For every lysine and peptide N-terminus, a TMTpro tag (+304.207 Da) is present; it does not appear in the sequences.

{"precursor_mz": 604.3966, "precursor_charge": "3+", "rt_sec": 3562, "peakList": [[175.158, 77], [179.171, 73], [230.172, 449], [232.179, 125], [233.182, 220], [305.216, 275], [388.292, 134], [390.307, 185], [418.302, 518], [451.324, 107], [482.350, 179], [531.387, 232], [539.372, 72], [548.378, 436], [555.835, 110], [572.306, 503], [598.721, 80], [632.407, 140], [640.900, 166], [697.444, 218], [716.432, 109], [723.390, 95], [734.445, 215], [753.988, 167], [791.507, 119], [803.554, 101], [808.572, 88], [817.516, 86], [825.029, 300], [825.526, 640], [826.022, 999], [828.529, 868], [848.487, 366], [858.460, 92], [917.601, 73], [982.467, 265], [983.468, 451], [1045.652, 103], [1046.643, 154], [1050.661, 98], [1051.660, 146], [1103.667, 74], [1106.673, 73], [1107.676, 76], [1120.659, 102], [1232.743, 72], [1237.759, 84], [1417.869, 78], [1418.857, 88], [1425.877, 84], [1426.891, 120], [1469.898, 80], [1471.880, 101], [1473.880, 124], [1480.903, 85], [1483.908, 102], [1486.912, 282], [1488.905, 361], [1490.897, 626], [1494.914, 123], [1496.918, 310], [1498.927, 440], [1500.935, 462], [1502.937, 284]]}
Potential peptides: {"ILKNEGPK": "very strong, 99%"}
Molecular formula: C64[13C]21H146N14[15N]6O21; Matched intensity: 23%; Bond coverage: 6 of 7; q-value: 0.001; Protein: Tricarboxylate transport protein, mitochondrial (Slc25a1, Q8JZU2); Position in protein: 266-273; Protein's organism: Mus musculus; Precursor neutral mass: 1810.168 Da
Peak assignments: y1 = 451.32 | y2 = 548.38 | y4 = 734.45 | y5 = 848.49 | y6^2+ = 640.90 | y7^2+ = 697.44 | b1 = 418.30 | b2 = 531.39 | b3^2+ = 482.35 | b4^2+ = 539.37 | b6^2+ = 632.41 | y4-H2O = 716.43 | a1 = 390.31 | precursor-NH3^3+ = 598.72 | tag ion = 305.22

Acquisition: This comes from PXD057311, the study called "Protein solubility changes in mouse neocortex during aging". Derived from Mus musculus. Sample details: run type: fraction series; material: neocortex; fraction: basic pH fraction 30. The protease used was trypsin. Instrument: Orbitrap Exploris 480, HCD.